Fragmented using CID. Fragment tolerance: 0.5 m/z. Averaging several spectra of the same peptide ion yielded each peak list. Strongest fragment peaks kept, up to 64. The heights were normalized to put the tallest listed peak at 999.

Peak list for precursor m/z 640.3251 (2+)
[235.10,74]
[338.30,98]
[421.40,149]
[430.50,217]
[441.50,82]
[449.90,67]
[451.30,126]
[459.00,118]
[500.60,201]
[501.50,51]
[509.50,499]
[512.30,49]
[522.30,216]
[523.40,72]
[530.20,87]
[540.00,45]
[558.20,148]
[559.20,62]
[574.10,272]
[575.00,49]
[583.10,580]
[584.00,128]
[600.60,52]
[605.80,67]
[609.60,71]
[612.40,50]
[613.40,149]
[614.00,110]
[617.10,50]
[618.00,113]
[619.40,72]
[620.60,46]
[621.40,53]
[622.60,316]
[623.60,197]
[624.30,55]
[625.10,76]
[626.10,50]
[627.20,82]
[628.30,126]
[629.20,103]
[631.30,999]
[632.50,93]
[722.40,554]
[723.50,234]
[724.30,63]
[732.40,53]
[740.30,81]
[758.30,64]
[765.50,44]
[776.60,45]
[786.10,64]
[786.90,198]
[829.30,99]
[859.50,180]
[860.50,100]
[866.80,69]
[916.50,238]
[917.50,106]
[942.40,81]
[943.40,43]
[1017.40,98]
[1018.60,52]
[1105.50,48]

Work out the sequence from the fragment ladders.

The precursor is at m/z 640.3251, its charge is 2+, and its neutral mass is 1278.636 Da.

y ladder as read from the C-terminus, with water plus a proton (19.018) as the base:
y2 338.30: +319.28 = a gap that fits R + Y (order open)
y3 451.30: +113.00 = L/I
y4 522.30: +71.00 = A
y6 722.40: +200.10 = a gap that fits A + E, or C + P, or L/I + S, or T + V (order open)
y7 859.50: +137.10 = H
y8 916.50: +57.00 = G
y9 1017.40: +100.90 = T
Delta (MH+ - last y): 262.24 = a gap that fits D + F, or D + M(+15.99), or M + M, or V + Y (order open)

b series (read from the N-terminus; start 1.007, a proton):
b? 558.20: +557.19 = a gap of unknown composition
b? 758.30: +200.10 = a gap that fits A + E, or C + P, or L/I + S, or T + V (order open)
b? 829.30: +71.00 = A
b? 942.40: +113.10 = L/I
b? 1105.50: +163.10 = Y
What remains between the final b ion and the whole peptide (MH+, less water)? 156.13 = R

Partial sequence: <262.24>TGH<200.10>ALYR. Any L could be I.

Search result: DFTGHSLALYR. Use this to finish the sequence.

- DF: calculated 262.095, observed 262.24
- SL: calculated 200.116, observed 200.10
The peptide's calculated mass is 1278.636 Da.

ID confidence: 99%
Fragment assignments: 631.30 is prec-H2O++; 583.10 is y10++; 722.40 is y6; 509.50 is y9++; 916.50 is y8; 723.50 is y6 isotope; 430.50 is y7++; 522.30 is y4; 859.50 is y7; 558.20 is b5; 451.30 is y3; 459.00 is y8++; 917.50 is y8 isotope; 860.50 is y7 isotope; 829.30 is b8; 338.30 is y2; 1017.40 is y9; 530.20 is a5; 627.20 is b6-H2O; 942.40 is b9; 740.30 is b7-H2O; 235.10 is a2; 523.40 is y4 isotope; 758.30 is b7; 559.20 is b5 isotope; 1018.60 is y9 isotope; 1105.50 is b10; 943.40 is b9 isotope